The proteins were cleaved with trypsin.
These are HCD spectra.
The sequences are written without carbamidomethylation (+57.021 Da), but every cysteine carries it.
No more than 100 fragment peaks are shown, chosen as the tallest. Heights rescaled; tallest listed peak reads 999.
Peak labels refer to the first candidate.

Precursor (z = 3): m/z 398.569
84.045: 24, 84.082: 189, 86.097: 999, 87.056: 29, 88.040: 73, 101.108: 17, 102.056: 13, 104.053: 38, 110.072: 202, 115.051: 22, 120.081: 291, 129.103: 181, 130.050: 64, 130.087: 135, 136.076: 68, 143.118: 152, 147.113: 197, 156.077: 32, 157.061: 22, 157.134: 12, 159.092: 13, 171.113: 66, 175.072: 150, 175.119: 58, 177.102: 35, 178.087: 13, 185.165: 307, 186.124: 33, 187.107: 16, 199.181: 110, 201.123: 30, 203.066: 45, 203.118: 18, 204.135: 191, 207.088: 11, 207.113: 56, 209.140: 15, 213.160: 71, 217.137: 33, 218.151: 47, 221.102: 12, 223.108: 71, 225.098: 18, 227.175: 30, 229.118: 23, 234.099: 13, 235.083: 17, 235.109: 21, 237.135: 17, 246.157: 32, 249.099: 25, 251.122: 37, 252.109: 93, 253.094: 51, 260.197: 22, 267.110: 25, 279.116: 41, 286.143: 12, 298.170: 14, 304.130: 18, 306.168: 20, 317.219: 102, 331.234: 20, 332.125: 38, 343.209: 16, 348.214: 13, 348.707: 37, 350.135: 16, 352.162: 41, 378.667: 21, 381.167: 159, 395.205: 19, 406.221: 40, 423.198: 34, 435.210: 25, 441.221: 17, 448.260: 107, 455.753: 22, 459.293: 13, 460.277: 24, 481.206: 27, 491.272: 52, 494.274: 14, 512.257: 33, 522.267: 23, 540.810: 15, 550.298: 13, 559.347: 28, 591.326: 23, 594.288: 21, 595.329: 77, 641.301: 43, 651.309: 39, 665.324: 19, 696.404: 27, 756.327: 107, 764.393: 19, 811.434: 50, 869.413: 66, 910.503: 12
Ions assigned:
147.113: y1 +K
218.151: y2 +A
331.234: y3 +L
460.277: y4 +E
559.347: y5 +V
696.404: y6 +H
348.707: y6 2+
811.434: y7 +D
406.221: y7 2+
910.503: y8 +V
455.753: y8 2+
491.272: y9 2+ +A
540.810: y10 2+ +V
213.160: b2 +LV
129.103: y1-H2O
130.087: y1-NH3
201.123: y2-NH3
185.165: a2
352.162: internal-VDH
423.198: internal-AVDH
481.206: internal-DHVE
84.045: imm(E-H2O)
84.082: imm(K-NH3)
86.097: imm(L/I)
88.040: imm(D)
101.108: imm(K)
102.056: imm(E)
110.072: imm(H)
Plausible peptides:
  LVAVDHVELAK (confidence 99%)
Bond coverage: 10 of 10; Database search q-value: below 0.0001
Probably co-isolated: VLILDEAHER (3+), giving y1 175.119, y3 441.221, y4 512.257, y5 641.301, y6 756.327, y7 869.413